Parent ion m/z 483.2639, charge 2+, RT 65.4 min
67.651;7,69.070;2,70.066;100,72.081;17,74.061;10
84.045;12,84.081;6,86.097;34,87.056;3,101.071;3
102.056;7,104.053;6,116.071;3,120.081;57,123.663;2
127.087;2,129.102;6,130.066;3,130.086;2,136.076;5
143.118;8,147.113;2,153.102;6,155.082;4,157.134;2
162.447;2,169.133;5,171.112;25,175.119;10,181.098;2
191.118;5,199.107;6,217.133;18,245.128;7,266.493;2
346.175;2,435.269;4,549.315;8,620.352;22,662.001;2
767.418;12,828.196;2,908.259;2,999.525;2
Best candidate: TPFANFIR
ID confidence: very strong, 99%
Next best: none
Molecular formula: C46H68N12O11
Monoisotopic mass: 964.5131 Da
Mass error: +0.2 ppm
Bonds covered: 5 of 7
Protein match: Glycosyltransferase like 2 family protein (BG04_3425, A0A0B6AY01)
Location: 243-250
Observed mass: 964.513 Da
Explained peaks:
175.119 y1
435.269 y3
549.315 y4
620.352 y5
767.418 y6
199.107 b2
346.175 b3
181.098 b2-H2O
74.061 a1
171.112 a2
217.133 int PF-CO
245.128 int PF
70.066 Imm-P
86.097 Imm-L/I
87.056 Imm-N
120.081 Imm-F

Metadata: Organism: Priestia megaterium NBRC 15308 = ATCC 14581. The study examines the expression of two isoleucyl-tRNA synthetase genes (ileS1, constitutive; ileS2, stress-induced and conferring mupirocin resistance) in Priestia megaterium. Cells were grown under control conditions and with mupirocin, and their proteomes were analysed. The sample: strain: NBRC 15308 (ATCC 14581). Proteins were digested with trypsin. Mass spectrometer used: Q Exactive.